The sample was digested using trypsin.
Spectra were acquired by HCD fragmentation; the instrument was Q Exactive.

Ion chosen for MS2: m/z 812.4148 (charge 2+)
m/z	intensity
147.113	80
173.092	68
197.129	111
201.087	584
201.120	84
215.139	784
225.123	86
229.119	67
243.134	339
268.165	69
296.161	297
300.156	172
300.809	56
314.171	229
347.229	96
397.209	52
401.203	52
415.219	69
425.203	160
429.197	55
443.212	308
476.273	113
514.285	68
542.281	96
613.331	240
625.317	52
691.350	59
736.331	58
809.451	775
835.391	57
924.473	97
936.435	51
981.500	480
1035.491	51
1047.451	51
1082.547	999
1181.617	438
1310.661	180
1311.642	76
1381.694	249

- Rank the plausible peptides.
  1. EIAEVTGDPVHESLK, 99%

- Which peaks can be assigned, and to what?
  m/z 147.113: y1
m/z 173.092: internal AE-CO
m/z 197.129: internal PV
m/z 201.087: internal AE
m/z 215.139: a2
m/z 225.123: b2-H2O
m/z 229.119: internal EV
m/z 243.134: b2
m/z 296.161: b3-H2O
m/z 300.156: internal AEV
m/z 314.171: b3
m/z 347.229: y3
m/z 401.203: internal AEVT
m/z 415.219: a4
m/z 425.203: b4-H2O
m/z 443.212: b4
m/z 476.273: y4
m/z 514.285: a5
m/z 542.281: b5
m/z 613.331: y5
m/z 625.317: b6-H2O
m/z 691.350: y13²⁺
m/z 809.451: y7
m/z 924.473: y8
m/z 981.500: y9
m/z 1082.547: y10
m/z 1181.617: y11
m/z 1310.661: y12
m/z 1381.694: y13

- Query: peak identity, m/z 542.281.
  That's b5 at m/z 542.281, in other words the first 5 residues (EIAEV), charge 1+.